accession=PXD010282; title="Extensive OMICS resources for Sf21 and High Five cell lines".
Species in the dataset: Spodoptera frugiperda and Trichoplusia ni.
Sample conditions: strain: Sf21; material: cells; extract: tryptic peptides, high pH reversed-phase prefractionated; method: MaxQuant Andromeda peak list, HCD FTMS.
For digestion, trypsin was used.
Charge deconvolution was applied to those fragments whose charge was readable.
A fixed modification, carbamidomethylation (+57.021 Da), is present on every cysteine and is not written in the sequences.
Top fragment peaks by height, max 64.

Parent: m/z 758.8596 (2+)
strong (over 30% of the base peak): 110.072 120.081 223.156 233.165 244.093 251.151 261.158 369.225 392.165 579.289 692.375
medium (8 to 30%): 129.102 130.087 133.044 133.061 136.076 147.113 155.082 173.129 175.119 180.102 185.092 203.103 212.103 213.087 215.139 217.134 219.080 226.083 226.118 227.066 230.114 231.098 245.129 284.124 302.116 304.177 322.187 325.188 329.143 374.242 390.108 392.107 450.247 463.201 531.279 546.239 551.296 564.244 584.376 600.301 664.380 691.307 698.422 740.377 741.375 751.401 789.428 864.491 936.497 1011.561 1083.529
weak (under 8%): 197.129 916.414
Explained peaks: 133.061 [y(1) +N], 251.151 [b(2) +HI], 322.187 [b(3) +A], 450.247 [b(4) +Q], 579.289 [b(5) +E], 692.375 [b(6) +L], 789.428 [b(7) +P], 936.497 [b(8) +F], 1083.529 [b(9) +M[+15.9949]], 244.093 [y(2)-H2O], 304.177 [b(3)-H2O], 223.156 [a(2)], 551.296 [a(5)], 664.380 [a(6)], 392.165 [internal-PFM[+15.9949]], 463.201 [internal-PFM[+15.9949]A], 110.072 [immonium H], 120.081 [immonium F]
Possible peptides:
1. HIAQELPFM[+15.9949]ATEN | very high, 99%
Elemental formula: C66H101N17O22S; Calculated mass: 1515.7028 Da; Precursor mass error: +1.2 ppm; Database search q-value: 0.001; Precursor neutral mass: 1515.705 Da